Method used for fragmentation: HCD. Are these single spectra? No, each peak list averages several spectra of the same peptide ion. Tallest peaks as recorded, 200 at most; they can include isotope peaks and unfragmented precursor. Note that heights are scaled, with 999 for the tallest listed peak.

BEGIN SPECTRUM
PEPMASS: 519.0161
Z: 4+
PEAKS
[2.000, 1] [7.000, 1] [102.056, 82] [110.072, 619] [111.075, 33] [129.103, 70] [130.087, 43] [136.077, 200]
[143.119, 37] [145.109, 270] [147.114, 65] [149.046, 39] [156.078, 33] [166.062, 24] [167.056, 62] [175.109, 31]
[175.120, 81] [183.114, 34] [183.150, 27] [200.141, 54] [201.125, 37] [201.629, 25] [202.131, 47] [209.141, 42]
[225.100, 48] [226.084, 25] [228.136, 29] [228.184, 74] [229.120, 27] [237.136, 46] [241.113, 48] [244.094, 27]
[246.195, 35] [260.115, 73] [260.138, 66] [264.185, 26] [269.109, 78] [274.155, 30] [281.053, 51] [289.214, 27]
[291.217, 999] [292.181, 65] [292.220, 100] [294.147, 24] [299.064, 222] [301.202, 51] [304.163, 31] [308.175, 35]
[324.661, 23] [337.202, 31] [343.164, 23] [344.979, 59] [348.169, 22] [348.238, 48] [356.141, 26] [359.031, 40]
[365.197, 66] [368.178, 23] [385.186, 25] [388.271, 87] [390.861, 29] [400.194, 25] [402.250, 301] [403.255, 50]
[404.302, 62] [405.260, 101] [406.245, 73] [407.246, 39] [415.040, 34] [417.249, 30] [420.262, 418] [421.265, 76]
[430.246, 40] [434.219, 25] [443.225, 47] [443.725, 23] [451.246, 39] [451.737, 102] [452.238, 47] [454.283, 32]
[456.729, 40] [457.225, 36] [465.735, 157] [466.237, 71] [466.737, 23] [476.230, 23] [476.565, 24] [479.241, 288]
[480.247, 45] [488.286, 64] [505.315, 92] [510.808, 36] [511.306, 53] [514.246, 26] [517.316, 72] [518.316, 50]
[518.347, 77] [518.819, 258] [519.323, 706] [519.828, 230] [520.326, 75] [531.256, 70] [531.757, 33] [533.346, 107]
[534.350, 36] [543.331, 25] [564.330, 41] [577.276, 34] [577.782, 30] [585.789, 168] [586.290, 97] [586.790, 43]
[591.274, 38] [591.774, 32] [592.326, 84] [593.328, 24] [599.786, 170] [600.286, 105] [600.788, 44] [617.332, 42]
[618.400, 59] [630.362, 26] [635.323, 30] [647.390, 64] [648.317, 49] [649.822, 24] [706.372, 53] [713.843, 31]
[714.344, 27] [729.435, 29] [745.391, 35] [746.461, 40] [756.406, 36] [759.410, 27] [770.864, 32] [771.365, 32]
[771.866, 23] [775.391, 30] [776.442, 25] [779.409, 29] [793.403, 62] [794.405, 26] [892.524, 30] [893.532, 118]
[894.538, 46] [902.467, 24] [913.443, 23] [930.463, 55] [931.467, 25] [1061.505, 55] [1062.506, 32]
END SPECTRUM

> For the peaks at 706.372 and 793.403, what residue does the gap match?
Gap 87.031: serine (S), residue mass 87.032.

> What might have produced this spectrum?
[iTRAQ4plex]-GYNLNSHMHVENIEK[iTRAQ4plex]
ID confidence: confident

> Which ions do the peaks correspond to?
291.217 (y1), 110.072 (Imm-H), 420.262 (y2), 402.250 (y2-H2O), 479.241 (b3), 145.109 (intact tag), 136.077 (Imm-Y), 599.786 (b9++), 465.735 (b7++), 533.346 (y3), 600.286 (b9++ M+1), 292.220 (y1 M+1), 592.326 (b4), 102.056 (Imm-E), 269.109 (internal-HM), 421.265 (y2 M+1), 466.237 (b7++ M+1), 531.256 (b8++), 365.197 (b2), 647.390 (y4), 793.403 (b6), 1061.505 (b8), 930.463 (b7), 200.141 (internal-NL-CO), 706.372 (b5), 403.255 (y2-H2O M+1), 241.113 (internal-HM-CO), 225.100 (internal-SH), 202.131 (b1), 237.136 (internal-HV), 480.247 (b3 M+1), 600.788 (b9++ M+2), 209.141 (internal-HV-CO), 564.330 (a4), 456.729 (b7-H2O++), 451.246 (a3), 591.274 (b9-NH3++), 201.125 (internal-VE-CO), 534.350 (y3 M+1), 457.225 (b7-NH3++), 111.075 (Imm-H M+1), 531.757 (b8++ M+1), 771.365 (b12++ M+1), 591.774 (b9-NH3++ M+1), 1062.506 (b8 M+1), 770.864 (b12++), 713.843 (b11++), 337.202 (a2), 775.391 (b6-H2O), 228.136 (internal-NL), 229.120 (internal-VE), 759.410 (y5-NH3), 714.344 (b11++ M+1), 244.094 (internal-EN), 630.362 (y4-NH3), 356.141 (internal-SHM), 794.405 (b6 M+1), 514.246 (b12+++), 226.084 (internal-EN-H2O), 931.467 (b7 M+1), 400.194 (b9+++), 902.467 (a7), 593.328 (b4 M+1), 476.565 (b11+++ M+1), 476.230 (b11+++), 913.443 (b7-NH3), 466.737 (b7++ M+2), 368.178 (internal-MHV), 343.164 (internal-VEN), 771.866 (b12++ M+2)